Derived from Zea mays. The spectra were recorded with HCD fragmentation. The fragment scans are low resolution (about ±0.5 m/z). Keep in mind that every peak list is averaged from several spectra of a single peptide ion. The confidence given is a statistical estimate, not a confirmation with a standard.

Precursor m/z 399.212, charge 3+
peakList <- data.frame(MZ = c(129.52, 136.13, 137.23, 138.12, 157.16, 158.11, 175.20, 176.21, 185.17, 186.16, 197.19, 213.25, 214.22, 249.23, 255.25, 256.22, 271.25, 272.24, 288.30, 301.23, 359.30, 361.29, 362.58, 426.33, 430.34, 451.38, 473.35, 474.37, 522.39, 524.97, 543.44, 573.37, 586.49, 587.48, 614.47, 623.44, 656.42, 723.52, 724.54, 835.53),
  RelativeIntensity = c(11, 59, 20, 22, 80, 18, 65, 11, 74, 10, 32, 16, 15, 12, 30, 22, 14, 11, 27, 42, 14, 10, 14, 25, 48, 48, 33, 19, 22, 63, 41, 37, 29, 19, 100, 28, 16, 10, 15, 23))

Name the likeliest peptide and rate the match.
1) FGRPDTAYLR (secure, 99%)

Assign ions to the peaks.
y(1)-18 at 157.16, y(1) at 175.20, y(9)(2+) at 524.97, imm. Y at 136.13, y(3) at 451.38, a(4) at 430.34, b(5) at 573.37, y(5) at 623.44, y(2) at 288.30, y(7) at 835.53, y(4) at 522.39, b(6)-18 at 656.42, y(2)-17 at 271.25, b(3) at 361.29

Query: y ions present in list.
y1, y2, y3, y4, y5, y7 and y9.

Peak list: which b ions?
b3 and b5.

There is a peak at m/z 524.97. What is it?
Peak m/z 524.97 -> y(9)(2+): the last 9 residues (GRPDTAYLR), charge 2+.